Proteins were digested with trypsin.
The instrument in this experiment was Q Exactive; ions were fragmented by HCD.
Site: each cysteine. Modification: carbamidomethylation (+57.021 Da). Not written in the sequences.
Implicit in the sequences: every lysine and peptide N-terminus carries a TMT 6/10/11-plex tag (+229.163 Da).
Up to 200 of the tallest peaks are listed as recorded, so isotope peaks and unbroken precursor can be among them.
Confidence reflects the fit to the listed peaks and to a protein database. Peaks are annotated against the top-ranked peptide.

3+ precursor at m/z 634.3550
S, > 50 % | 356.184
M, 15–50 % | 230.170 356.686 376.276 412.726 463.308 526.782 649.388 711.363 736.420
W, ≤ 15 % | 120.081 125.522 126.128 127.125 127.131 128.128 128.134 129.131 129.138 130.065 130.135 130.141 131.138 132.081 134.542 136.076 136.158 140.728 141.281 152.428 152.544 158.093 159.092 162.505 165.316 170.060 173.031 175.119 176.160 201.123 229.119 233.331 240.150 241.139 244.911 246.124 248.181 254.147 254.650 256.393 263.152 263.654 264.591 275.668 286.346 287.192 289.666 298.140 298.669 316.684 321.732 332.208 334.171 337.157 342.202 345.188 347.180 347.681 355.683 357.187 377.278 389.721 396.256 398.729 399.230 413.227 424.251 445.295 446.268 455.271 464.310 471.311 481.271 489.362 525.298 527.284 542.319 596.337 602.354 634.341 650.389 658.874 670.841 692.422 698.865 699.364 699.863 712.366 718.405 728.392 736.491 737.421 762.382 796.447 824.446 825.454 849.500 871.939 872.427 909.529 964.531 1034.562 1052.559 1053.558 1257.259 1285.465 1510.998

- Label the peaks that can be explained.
  y1 at 376.28; y2 at 463.31; y3 at 649.39; y4 at 736.42; y5 at 849.50; y6 at 964.53; b1 at 287.19; b2 at 424.25; b3 at 525.30; b3^2+ at 263.15; b4 at 596.34; b4^2+ at 298.67; b5 at 711.36; b5^2+ at 356.18; b6 at 824.45; b6^2+ at 412.73; b8 at 1052.56; b8^2+ at 526.78; y2-H2O at 445.30; y3-NH3^2+ at 316.68; y4-H2O at 718.41; b3-H2O^2+ at 254.15; b4-H2O^2+ at 289.67; b5-H2O^2+ at 347.18; a2 at 396.26; a6 at 796.45; int. LS at 201.12; int. DL at 229.12; int. DLL at 342.20; imm. W at 159.09; whole tag at 230.17; tag reporter at 126.13; tag reporter at 127.13; tag reporter at 127.13; tag reporter at 128.13; tag reporter at 128.13; tag reporter at 129.13; tag reporter at 129.14; tag reporter at 130.14; tag reporter at 130.14; tag reporter at 131.14; b3-H2O^2+ M+1 at 254.65; b3^2+ M+1 at 263.65; b5-H2O^2+ M+1 at 347.68; b5^2+ M+1 at 356.69; b5^2+ M+2 at 357.19; y1 M+1 at 377.28; b6^2+ M+1 at 413.23; y2 M+1 at 464.31; b8^2+ M+1 at 527.28; y3 M+1 at 650.39; b5 M+1 at 712.37; y4 M+1 at 737.42; b6 M+1 at 825.45; b8 M+1 at 1053.56

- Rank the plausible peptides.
  GHTADLLDLSWSK, probability 0.99